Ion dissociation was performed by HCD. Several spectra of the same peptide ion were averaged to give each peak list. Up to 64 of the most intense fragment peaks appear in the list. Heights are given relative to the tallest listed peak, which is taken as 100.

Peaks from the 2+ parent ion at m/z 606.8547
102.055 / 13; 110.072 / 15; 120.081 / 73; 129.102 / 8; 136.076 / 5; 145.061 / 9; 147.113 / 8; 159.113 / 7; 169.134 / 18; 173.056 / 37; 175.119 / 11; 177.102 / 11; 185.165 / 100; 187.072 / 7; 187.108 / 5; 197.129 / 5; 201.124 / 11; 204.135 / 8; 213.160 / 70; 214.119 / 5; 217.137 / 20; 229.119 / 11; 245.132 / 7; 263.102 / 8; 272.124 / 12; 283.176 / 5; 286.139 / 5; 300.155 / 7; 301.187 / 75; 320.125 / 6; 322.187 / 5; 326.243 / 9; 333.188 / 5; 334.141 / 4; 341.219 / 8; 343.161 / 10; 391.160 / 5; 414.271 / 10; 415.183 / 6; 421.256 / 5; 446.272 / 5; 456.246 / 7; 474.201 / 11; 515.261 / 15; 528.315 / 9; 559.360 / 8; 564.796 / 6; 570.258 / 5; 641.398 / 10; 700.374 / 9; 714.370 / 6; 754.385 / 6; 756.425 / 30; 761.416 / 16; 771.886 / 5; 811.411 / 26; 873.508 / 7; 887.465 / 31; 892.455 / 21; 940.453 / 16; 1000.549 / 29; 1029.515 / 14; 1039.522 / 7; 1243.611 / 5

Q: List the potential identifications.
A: LVIMDINLPGK
Est. probability: 0.99

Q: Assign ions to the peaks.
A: [(185.165, "a2"), (301.187, "y3"), (213.160, "b2"), (887.465, "y8"), (756.425, "y7"), (1000.549, "y9"), (217.137, "int IM-CO"), (229.119, "int DI"), (201.124, "int DI-CO"), (474.201, "int MDIN"), (343.161, "int DIN"), (641.398, "y6"), (414.271, "y4"), (528.315, "y5"), (326.243, "b3"), (204.135, "y2"), (129.102, "y1-H2O"), (341.219, "int INL"), (147.113, "y1"), (456.246, "int DINL"), (245.132, "int IM"), (283.176, "y3-H2O"), (187.108, "y2-NH3")]

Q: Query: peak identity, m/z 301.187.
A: The identity of the m/z 301.187 peak is y3: the last 3 residues (PGK), charge 1+.

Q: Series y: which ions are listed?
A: y1, y2, y3, y4, y5, y6, y7, y8 and y9.